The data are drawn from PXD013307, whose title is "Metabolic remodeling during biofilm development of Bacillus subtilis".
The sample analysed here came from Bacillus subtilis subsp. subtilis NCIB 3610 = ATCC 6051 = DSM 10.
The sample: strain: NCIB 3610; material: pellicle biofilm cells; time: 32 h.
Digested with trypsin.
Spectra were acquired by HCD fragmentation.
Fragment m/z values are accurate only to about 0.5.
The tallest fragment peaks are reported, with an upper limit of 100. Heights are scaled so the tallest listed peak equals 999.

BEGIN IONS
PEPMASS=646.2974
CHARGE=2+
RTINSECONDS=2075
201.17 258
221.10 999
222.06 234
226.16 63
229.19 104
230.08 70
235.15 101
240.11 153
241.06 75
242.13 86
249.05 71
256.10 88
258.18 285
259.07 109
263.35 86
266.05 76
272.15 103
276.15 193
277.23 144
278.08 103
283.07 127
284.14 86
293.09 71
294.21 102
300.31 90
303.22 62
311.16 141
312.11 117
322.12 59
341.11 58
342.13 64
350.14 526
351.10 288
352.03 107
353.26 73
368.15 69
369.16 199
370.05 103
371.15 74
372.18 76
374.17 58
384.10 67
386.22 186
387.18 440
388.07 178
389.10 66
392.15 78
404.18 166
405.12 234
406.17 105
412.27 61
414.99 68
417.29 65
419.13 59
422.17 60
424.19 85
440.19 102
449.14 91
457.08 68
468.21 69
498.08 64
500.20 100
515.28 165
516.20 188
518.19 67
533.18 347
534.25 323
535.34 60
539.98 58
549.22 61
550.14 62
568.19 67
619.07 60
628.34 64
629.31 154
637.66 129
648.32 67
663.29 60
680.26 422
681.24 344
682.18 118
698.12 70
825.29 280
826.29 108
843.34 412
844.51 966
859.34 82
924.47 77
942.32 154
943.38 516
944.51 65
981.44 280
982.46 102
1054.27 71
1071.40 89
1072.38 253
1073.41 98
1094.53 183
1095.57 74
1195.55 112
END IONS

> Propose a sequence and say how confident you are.
GYEVYFEQEK
Chance of being right: 0.99
Next best: nothing close

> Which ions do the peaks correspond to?
221.10: b2
276.15: y2
322.12: a3
350.14: b3
386.22: y3-H2O
387.18: y3-NH3
404.18: y3
422.17: y6^2
449.14: b4
516.20: y4-NH3
533.18: y4
663.29: y5-NH3
680.26: y5
843.34: y6
924.47: y7-H2O
942.32: y7
1071.40: y8